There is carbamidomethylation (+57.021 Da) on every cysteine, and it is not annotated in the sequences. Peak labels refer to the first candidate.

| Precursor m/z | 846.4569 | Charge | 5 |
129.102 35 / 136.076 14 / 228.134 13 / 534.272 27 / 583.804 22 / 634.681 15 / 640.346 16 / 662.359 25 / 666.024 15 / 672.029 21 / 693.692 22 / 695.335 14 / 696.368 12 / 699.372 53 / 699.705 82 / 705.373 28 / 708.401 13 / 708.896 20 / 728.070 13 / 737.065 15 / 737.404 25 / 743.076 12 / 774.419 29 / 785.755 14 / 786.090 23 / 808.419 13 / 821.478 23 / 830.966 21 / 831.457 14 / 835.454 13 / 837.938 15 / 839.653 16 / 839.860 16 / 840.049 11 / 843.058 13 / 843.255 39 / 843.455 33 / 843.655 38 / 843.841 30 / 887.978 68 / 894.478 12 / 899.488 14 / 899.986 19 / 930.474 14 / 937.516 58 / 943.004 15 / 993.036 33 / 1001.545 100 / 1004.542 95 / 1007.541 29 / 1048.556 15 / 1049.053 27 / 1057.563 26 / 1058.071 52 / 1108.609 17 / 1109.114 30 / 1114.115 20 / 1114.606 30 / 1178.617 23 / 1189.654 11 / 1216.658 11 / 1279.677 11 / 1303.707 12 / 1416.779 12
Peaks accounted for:
129.10 → y1-H2O
136.08 → immonium Y
228.13 → internal QV
534.27 → b9++
583.80 → b10++
640.35 → b11++
695.34 → y7
696.37 → b6
705.37 → b18+++
708.90 → y14++
743.08 → b19+++
774.42 → y15++
785.76 → b20+++
786.09 → b20+++ M+1
808.42 → y8
830.97 → y16++
835.45 → b14++
843.06 → prec-NH3^5
843.26 → prec-NH3^5 M+1
843.46 → prec-NH3^5 M+2
843.66 → prec-NH3^5 M+3
887.98 → y17++
894.48 → b23+++
899.49 → b15++
899.99 → b15++ M+1
930.47 → b8
937.52 → y18++
943.00 → b16++
993.04 → y19-NH3++
1001.55 → y19++
1004.54 → y10
1048.56 → b18-H2O++
1049.05 → b18-NH3++
1057.56 → b18++
1058.07 → y20++
1108.61 → y21++
1109.11 → y21++ M+1
1114.12 → b19++
1189.65 → y12
1279.68 → b11
1303.71 → y13
1416.78 → y14
Best hit: KGIYSFSFHVIKVYQSQTIQVNLMLNGKPVISAFAGDK 99%
Modifications: none | Calculated mass: 4227.2555 Da | Mass error: -1.7 ppm | Bonds covered: 21 of 37 | Source protein: Cerebellin-4 (CBLN4, Q9NTU7) | Residues: 117-154 | Taxon: Homo sapiens | Neutral mass: 4227.248 Da | Order not fixed by the main ion series: K1-F6, S7-F8, K12-Y14, G27-K28, P29-V30, S32-K38

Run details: Origin (species): Homo sapiens. Enzyme: trypsin. These are HCD spectra.